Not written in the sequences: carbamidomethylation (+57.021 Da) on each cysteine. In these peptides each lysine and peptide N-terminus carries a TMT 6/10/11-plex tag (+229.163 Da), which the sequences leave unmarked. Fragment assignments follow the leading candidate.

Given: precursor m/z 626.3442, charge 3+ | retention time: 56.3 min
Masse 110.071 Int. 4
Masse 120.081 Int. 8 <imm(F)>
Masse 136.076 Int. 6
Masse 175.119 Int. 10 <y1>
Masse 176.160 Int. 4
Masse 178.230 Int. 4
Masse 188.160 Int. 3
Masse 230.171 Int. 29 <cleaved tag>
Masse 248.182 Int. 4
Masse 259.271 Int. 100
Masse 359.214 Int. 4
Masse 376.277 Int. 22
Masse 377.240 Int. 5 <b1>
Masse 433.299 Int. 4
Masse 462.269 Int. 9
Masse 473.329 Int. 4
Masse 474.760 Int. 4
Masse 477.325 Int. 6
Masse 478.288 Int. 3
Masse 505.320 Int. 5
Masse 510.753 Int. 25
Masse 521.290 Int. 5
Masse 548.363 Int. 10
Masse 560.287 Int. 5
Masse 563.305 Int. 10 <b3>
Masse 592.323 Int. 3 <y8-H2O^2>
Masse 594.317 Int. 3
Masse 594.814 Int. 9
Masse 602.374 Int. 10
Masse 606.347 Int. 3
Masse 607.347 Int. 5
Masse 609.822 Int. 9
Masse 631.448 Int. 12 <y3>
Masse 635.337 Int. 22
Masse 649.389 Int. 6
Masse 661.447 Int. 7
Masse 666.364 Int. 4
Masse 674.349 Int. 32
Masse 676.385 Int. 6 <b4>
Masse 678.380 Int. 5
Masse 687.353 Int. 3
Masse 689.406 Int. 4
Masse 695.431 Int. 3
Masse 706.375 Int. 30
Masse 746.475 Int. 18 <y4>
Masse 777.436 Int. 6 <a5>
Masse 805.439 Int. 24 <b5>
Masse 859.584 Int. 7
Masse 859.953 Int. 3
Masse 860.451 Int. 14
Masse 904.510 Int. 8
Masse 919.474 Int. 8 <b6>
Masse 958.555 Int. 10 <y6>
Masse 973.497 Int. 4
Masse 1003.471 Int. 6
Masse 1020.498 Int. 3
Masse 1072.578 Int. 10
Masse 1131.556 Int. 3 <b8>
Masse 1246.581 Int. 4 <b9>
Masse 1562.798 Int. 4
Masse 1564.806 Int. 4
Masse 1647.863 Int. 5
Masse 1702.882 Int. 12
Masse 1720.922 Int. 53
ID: FGELENPDDVKR
Probability correct: 99%
PTMs: only the fixed ones
Molecular formula: C77[13C]8H135N19[15N]2O26
Monoisotopic mass: 1876.0096 Da
Intensity explained: 23%
Bonds covered: 8 of 11
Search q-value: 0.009
From protein: Uncharacterized protein YxjG (yxjG, P42318)
Position in protein: 315-326
Another precursor seems to contribute: EFNREDVVIATK (3+), giving y1 at 376.277, y2 at 477.325, y3 at 548.363, y4 at 661.447, y6 at 859.584, b6 at 1020.498

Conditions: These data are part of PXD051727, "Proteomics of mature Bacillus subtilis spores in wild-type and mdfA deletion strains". The sample material stems from Bacillus subtilis PY79. Protease: trypsin. MS used: Orbitrap Fusion.